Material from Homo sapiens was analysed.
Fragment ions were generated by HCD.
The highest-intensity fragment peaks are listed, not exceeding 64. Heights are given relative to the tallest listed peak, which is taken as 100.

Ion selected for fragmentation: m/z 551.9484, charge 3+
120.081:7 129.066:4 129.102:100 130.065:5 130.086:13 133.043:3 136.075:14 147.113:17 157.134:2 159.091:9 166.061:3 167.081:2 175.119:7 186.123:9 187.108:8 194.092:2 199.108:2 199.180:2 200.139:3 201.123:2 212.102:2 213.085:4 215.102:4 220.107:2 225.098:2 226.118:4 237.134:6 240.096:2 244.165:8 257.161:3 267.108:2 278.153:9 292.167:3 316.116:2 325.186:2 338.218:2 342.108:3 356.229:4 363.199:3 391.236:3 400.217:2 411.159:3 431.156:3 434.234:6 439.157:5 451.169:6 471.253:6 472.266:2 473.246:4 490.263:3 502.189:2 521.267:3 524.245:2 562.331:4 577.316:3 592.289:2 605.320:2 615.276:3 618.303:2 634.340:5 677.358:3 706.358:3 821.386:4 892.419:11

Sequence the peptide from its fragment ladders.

The precursor at m/z 551.9484 with charge 3+ has a neutral mass of 1652.823 Da.

y ions read from the C-terminal end; the starting point is water plus a proton (19.018):
y1 147.113: +128.095 = K
y2 278.153: +131.040 = M
y3 391.236: +113.083 = L/I
y4 577.316: +186.080 = W
y5 706.358: +129.042 = E
y6 821.386: +115.028 = a gap consistent with D
y7 892.419: +71.033 = A
Taking the last y ion from MH+ leaves 761.41 = an unassigned stretch

b ladder (N-terminus first), start = proton (1.007):
b? 129.066: +128.059 = possibly Q, or A + G (order not shown)
b? 257.161: +128.095 = K
b? 356.229: +99.068 = V
b? 471.253: +115.024 = D

Joining the ladders at b 471.253 and y 892.419: 291.17 = possibly K + Y (order not shown)

Reading, N- to C-terminus: <gap 128.059>KVD<gap 291.17>A<gap 115.028>EWLMK (unresolved stretches are given as masses). Each L may be isoleucine.

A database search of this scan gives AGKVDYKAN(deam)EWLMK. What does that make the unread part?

128.059 = AG (calculated 128.059)
291.17 = YK (calculated 291.158)
115.028 = N(deam) (calculated 115.027)
Whole peptide: calculated 1652.823 Da, measured 1652.823.

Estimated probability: 99%
Matched peaks:
| m/z | ion |
|---|---|
| 147.113 | y1 |
| 278.153 | y2 |
| 391.236 | y3 |
| 577.316 | y4 |
| 706.358 | y5 |
| 821.386 | y6 |
| 892.419 | y7 |
| 592.289 | y9^2+ |
| 129.066 | b2 |
| 257.161 | b3 |
| 356.229 | b4 |
| 471.253 | b5 |
| 129.102 | y1-18 |
| 130.086 | y1-17 |
| 120.081 | b3-18^2+ |
| 338.218 | b4-18 |
| 316.116 | internal-AN(deam)E |
| 400.217 | internal-GKVD |
| 431.156 | internal-N(deam)EW |
| 502.189 | internal-AN(deam)EW |
| 136.075 | immonium Y |
| 159.091 | immonium W |